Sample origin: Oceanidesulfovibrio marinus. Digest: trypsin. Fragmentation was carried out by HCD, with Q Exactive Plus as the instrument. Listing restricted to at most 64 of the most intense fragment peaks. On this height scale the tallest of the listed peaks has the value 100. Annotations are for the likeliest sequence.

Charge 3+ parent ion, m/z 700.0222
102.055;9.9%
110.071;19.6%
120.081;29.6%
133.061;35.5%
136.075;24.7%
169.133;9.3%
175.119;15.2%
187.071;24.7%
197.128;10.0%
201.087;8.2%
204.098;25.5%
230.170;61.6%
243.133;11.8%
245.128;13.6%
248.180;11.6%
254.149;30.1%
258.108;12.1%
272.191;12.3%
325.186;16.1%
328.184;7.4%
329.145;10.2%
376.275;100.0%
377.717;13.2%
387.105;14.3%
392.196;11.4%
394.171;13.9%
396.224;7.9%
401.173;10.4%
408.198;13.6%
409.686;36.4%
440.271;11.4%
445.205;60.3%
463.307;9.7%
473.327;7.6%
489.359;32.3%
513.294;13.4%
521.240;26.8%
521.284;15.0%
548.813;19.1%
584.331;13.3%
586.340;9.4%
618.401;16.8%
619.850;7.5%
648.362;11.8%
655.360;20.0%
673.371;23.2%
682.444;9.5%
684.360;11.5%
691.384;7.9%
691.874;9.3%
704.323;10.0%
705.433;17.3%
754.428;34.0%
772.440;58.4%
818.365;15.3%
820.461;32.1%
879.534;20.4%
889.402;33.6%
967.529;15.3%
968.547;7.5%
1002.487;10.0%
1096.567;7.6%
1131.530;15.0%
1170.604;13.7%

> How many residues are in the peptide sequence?
The peptide has 14 residues.

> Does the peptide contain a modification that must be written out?
Yes, report a TMT 6/10/11-plex tag on the N-terminus, carbamidomethylation on C2, deamidation on N10 and a TMT 6/10/11-plex tag on K14.

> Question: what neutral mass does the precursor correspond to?
Using (m/z − 1.00728) × 3, the mass is 2097.045 Da.

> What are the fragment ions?
376.275: y1 +K[TMT6plex]; 489.359: y2 +I; 618.401: y3 +E; 705.433: y4 +S; 820.461: y5 +N[Deamidated]; 967.529: y6 +F; 1096.567: y7 +E; 704.323: b4; 818.365: b5 +N; 889.402: b6 +A; 1002.487: b7 +L; 1131.530: b8 +E; 102.055: immonium E; 120.081: immonium F; 230.170: whole tag

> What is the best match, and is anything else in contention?
[TMT6plex]-EC[Carbamidomethyl]ANNALEFN[Deamidated]SEIK[TMT6plex]
Posterior probability: 0.99